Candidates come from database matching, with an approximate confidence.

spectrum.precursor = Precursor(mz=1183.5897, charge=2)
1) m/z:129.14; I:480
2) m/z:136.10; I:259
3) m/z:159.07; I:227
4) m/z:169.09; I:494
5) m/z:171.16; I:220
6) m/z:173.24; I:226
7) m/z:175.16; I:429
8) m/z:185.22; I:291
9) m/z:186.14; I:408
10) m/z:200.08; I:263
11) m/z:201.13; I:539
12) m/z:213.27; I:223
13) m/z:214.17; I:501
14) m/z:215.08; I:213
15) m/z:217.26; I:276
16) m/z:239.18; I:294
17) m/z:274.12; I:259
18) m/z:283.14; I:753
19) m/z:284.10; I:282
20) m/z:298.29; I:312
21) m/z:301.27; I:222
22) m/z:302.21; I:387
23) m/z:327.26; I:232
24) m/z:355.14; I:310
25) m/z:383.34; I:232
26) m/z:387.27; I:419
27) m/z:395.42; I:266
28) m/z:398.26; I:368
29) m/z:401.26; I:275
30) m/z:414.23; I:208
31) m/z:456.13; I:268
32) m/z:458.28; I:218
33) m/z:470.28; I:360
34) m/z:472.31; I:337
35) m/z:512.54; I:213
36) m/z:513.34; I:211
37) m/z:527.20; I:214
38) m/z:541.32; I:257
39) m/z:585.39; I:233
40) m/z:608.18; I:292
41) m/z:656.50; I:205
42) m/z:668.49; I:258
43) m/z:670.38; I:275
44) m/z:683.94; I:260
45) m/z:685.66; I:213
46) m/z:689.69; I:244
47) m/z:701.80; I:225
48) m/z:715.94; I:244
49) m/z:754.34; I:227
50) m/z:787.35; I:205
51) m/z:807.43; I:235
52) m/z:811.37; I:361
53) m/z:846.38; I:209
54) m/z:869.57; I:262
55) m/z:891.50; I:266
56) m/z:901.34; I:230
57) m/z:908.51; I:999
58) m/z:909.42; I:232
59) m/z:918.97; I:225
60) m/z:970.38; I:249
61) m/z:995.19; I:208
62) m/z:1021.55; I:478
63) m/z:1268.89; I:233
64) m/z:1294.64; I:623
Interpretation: EALSADTVATISADLPGYTSEVR
Match probability: 0.99
PTMs: none
Molecular formula: C101H164N26O39
Intensity explained: 31%
Backbone bonds with an ion: 11 of 22
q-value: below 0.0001
Protein: Molecular chaperone (MSMEG_0692, A0QQB2)
Protein positions: 231-253
Organism: Mycolicibacterium smegmatis
Order taken from the database: E1-A2, L3-S4, D6-V8, A9-I11, S12-D14, Y18-E21
Ions assigned:
- y8, 908.51
- y12, 1294.64
- b2, 201.13
- y9, 1021.55
- y1, 175.16
- y7, 811.37
- b5, 472.31
- b7-H2O, 670.38
- b4, 401.26
- y8-NH3, 891.50
- Imm-Y, 136.10
- y2, 274.12
- y8 isotope, 909.42
- y6, 754.34
- a2, 173.24
- b8, 787.35

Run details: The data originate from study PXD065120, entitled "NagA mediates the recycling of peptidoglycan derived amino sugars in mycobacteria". Source organism: Mycolicibacterium smegmatis. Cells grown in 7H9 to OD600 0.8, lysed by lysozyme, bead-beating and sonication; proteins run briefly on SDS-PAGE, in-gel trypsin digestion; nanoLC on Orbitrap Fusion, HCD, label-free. Recorded for this sample: material: whole cells; medium: Middlebrook 7H9; time: mid-exponential phase (OD600 0.8); genotype: wild type. The proteins underwent trypsin digestion. MS instrument: Orbitrap Fusion. Low-resolution MS/MS; allow 0.5 m/z on fragment masses.